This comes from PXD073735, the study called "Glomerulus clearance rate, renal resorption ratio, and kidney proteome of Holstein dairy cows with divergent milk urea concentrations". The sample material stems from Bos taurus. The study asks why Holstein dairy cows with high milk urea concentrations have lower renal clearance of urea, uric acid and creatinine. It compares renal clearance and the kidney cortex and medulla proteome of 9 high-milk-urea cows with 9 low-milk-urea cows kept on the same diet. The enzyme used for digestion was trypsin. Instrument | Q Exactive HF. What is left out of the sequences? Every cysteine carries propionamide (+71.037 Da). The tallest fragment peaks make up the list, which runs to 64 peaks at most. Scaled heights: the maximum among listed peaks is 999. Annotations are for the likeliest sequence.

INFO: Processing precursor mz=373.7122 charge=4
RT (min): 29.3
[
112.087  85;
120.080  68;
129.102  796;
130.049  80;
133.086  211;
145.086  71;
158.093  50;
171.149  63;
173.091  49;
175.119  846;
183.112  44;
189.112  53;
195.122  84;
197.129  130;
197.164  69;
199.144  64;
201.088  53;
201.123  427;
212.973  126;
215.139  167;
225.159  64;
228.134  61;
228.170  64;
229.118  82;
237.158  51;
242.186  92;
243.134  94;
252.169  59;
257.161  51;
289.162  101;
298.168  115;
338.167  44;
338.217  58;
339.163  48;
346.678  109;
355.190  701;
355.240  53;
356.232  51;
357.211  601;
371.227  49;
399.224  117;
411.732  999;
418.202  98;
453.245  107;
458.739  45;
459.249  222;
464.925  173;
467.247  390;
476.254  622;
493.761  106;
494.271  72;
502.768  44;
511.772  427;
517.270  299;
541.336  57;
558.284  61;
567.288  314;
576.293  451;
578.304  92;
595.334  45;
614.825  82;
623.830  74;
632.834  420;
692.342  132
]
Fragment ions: 411.732 [y6++], 175.119 [y1+], 355.190 [y5++], 476.254 [y7++], 576.293 [y9++], 511.772 [y8++], 632.834 [y10++], 467.247 [y7-H2O++], 567.288 [y9-H2O++], 464.925 [y11+++], 215.139 [internal-LE-CO], 692.342 [y5-NH3+], 298.168 [y4++], 346.678 [y5-NH3++], 289.162 [y4-H2O++], 243.134 [internal-LE], 242.186 [internal-KL], 578.304 [y4-NH3+], 112.087 [immonium R-NH3], 623.830 [y10-H2O++], 228.170 [b2+], 228.134 [internal-IN], 541.336 [b5+], 201.088 [internal-EA], 158.093 [y1-NH3+], 173.091 [internal-EA-CO], 371.227 [internal-KLE], 595.334 [y4+], 502.768 [y8-H2O++]
First choice: VKLEAEINTYRR, 0.99
Chemical formula: C65H110N20O20
Theoretical neutral mass: 1490.8205 Da
Precursor error: -0.6 ppm
Matched intensity: 60%
Protein: KRT18 protein (KRT18, A6H7D3)
Species: Bos taurus
Residues the ladder does not order: T9-R11